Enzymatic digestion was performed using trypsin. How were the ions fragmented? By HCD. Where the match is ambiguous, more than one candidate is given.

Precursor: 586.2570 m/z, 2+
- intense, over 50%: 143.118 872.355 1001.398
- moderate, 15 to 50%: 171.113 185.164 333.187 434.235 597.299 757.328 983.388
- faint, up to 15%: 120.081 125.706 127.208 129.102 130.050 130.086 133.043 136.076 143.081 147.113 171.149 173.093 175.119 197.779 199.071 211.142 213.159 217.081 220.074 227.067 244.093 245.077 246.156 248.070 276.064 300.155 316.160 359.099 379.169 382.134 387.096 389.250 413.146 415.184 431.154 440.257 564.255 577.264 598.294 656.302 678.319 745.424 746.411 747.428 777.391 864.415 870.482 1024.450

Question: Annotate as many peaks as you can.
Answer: 175.119 is y1 | 246.156 is y2 | 333.187 is y3 | 434.235 is y4 | 597.299 is y5 | 757.328 is y6 | 379.169 is y6++ | 872.355 is y7 | 1001.398 is y8 | 171.113 is b2 | 300.155 is b3 | 415.184 is b4 | 316.160 is y3-NH3 | 983.388 is y8-H2O | 143.118 is a2 | 217.081 is internal ED-CO | 227.067 is internal ED-H2O | 245.077 is internal ED | 248.070 is internal DC(+57.02)-CO | 276.064 is internal DC(+57.02) | 133.043 is Imm-C(cam) | 136.076 is Imm-Y

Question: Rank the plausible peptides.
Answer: {"GIEDC(+57.02)YTSAR": "confident, 99%"}

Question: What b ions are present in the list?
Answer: b2, b3 and b4.

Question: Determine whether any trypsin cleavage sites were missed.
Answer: Missed sites: 0.